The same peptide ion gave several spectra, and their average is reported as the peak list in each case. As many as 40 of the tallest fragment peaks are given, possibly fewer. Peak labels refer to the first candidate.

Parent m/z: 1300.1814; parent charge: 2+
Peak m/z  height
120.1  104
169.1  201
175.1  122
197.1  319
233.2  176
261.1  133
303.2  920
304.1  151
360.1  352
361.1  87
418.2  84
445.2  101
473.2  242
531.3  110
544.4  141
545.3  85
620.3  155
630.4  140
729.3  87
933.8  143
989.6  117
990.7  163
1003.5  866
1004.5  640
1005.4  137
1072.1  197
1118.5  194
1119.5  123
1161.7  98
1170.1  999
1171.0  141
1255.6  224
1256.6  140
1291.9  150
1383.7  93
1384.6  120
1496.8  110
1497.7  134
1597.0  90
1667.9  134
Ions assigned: 175.1 y1, 233.2 a2, 261.1 b2, 303.2 y2, 418.2 y3, 531.3 y4, 620.3 b5, 630.4 y5, 989.6 b9, 990.7 y17 2+, 1003.5 y8, 1004.5 y8 iso1, 1072.1 y18 2+, 1118.5 y9, 1119.5 y9 iso1, 1170.1 y20 2+, 1255.6 y10, 1256.6 y10 iso1, 1384.6 y11, 1497.7 y12, 1597.0 b14, 1667.9 y14
Best candidate: FIPVYLAQGILQ[Deamidated]HDPFEVLDQR (secure)
PTMs: deamidation on Q12 | Formula: C122H183N29O34 | Monoisotopic mass: 2598.3482 Da | Matched intensity: 69%

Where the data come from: Sample species: Zea mays. Fragmentation | HCD. Fragments were measured at unit resolution, so match them within 0.5 m/z.